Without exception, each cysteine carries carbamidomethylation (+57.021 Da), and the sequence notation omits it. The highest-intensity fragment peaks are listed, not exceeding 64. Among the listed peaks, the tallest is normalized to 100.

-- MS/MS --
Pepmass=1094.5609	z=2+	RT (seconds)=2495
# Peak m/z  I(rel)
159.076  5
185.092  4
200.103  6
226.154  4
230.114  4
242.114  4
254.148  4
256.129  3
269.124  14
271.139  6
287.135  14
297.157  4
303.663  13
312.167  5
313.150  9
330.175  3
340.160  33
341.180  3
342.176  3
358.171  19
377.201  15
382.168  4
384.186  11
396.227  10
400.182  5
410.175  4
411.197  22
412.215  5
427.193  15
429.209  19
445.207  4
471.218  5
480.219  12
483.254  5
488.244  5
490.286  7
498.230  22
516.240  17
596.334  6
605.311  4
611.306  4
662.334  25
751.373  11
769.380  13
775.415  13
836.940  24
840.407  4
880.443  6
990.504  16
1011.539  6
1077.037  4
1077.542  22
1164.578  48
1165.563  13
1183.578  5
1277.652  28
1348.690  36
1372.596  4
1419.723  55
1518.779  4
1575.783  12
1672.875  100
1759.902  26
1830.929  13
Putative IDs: {"SAAGAASPGVAALSSSQLGDITEK": "99%"}
PTMs: none; Formula: C91H154N26O36; Calculated mass: 2187.1019 Da; Precursor error: +2.4 ppm; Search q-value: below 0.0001
Peak annotations: {"159.076": "b_2+", "185.092": "internal-SP", "200.103": "internal-AAG", "230.114": "b_3+", "242.114": "internal-SPG", "254.148": "internal-PGV", "256.129": "internal-ASP", "269.124": "b_4-H2O+", "271.139": "internal-AAGA", "287.135": "b_4+", "313.150": "internal-ASPG", "330.175": "a_5+", "340.160": "b_5-H2O+", "341.180": "internal-SPGV", "358.171": "b_5+", "377.201": "y_3+", "411.197": "b_6-H2O+", "429.209": "b_6+", "488.244": "a_7+", "490.286": "y_4+", "498.230": "b_7-H2O+", "516.240": "b_7+", "605.311": "y_5+", "662.334": "y_6+", "751.373": "b_10-H2O+", "769.380": "b_10+", "775.415": "y_7+", "836.940": "y_17++", "840.407": "b_11+", "880.443": "y_18++", "990.504": "y_9+", "1077.542": "y_10+", "1164.578": "y_11+", "1277.652": "y_12+", "1348.690": "y_13+", "1419.723": "y_14+", "1518.779": "y_15+", "1672.875": "y_17+", "1759.902": "y_18+", "1830.929": "y_19+"}

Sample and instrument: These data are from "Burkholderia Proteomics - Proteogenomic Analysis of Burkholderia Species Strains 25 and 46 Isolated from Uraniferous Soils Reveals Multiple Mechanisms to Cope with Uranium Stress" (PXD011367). The origin of the sample is Burkholderia sp. H5.7(2011). Experimental condition: strain: SRS-46; genome: SAMN08567954; material: cells; treatment: untreated (no uranium); dose: 0 µM uranium; time: 1 day; medium: 4 M medium with 0.04% yeast extract. Digested with trypsin. MS/MS acquired on Q Exactive.